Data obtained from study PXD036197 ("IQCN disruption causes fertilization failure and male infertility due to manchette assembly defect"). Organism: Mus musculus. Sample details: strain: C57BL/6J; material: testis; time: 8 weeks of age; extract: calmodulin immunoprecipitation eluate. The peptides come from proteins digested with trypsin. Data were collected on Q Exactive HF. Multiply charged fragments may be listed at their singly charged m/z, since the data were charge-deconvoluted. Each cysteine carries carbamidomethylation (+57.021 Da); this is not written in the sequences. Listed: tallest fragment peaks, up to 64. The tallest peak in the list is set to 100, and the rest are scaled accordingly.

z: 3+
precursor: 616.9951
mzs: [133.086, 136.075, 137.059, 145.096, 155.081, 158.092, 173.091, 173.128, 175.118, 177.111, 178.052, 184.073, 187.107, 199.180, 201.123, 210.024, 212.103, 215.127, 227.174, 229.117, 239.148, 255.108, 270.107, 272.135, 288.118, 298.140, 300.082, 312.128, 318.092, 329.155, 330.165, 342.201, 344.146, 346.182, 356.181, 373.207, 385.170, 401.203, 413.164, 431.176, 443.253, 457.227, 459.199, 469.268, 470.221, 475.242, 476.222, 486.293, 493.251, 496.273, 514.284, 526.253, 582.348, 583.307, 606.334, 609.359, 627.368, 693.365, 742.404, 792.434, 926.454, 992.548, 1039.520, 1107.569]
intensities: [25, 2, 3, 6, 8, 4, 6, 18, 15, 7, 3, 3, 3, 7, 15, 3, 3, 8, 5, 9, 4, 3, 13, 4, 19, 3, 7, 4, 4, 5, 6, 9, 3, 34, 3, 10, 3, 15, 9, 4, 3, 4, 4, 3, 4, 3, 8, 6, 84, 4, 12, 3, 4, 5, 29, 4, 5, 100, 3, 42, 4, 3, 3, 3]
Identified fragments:
175.118,y1
346.182,y3
493.251,y4
606.334,y5
693.365,y6
792.434,y7
992.548,y9
1107.569,y10
173.091,b2
288.118,b3
401.203,b4
514.284,b5
627.368,b6
158.092,y1-NH3
272.135,y2-NH3
329.155,y3-NH3
475.242,y4-H2O
476.222,y4-NH3
155.081,b2-H2O
270.107,b3-H2O
496.273,b5-H2O
609.359,b6-H2O
1039.520,b10-H2O
145.096,a2
373.207,a4
486.293,a5
173.128,SL-CO internal
187.107,VS internal
199.180,LL-CO internal
201.123,SL internal
227.174,LL internal
229.117,DL internal
300.082,DDS-H2O internal
318.092,DDS internal
330.165,TDL internal
342.201,DLL internal
344.146,LDD internal
431.176,LDDS internal
457.227,LLDD internal
Hits:
1. ATDLLLDDSLVSLFGNR (confidence 99%)
PTMs: none; Calculated mass: 1847.9629 Da; Matched intensity: 82%; Bond coverage: 13 of 16